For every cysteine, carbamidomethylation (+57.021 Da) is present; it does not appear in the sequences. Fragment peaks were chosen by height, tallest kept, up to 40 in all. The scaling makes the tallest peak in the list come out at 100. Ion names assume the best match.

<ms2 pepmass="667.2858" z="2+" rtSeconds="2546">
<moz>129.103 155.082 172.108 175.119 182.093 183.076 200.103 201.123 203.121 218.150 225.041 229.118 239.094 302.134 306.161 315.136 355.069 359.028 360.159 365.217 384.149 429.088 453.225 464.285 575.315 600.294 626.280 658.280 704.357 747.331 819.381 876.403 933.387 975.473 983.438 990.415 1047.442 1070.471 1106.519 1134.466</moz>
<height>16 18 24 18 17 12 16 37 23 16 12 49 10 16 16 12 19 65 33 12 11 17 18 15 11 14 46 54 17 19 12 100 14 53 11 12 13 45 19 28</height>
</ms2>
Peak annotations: [(172.108, "a2"), (175.119, "y1"), (182.093, "b2-H2O"), (183.076, "b2-NH3"), (200.103, "b2"), (306.161, "y2"), (384.149, "b5-NH3"), (453.225, "y3"), (600.294, "y4"), (658.280, "parent-H2O++"), (747.331, "y5"), (933.387, "y7"), (983.438, "y9-CH4SO"), (990.415, "y8"), (1047.442, "y9"), (1070.471, "y10-CH4SO"), (1134.466, "y10")]
Candidates, best first:
* QASGGGEM[Oxidation]FFMR | 0.99
Chemical formula: C56H84N16O18S2 | Monoisotopic mass: 1332.5591 Da | Error: -1.5 ppm | Matched intensity: 35% | Backbone bonds with an ion: 9 of 11 | Protein match: Transcription initiation factor TFIID subunit 1 (TAF1, P21675)

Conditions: Species sampled: Homo sapiens. The digesting enzyme was trypsin. Precursor fragmentation: HCD.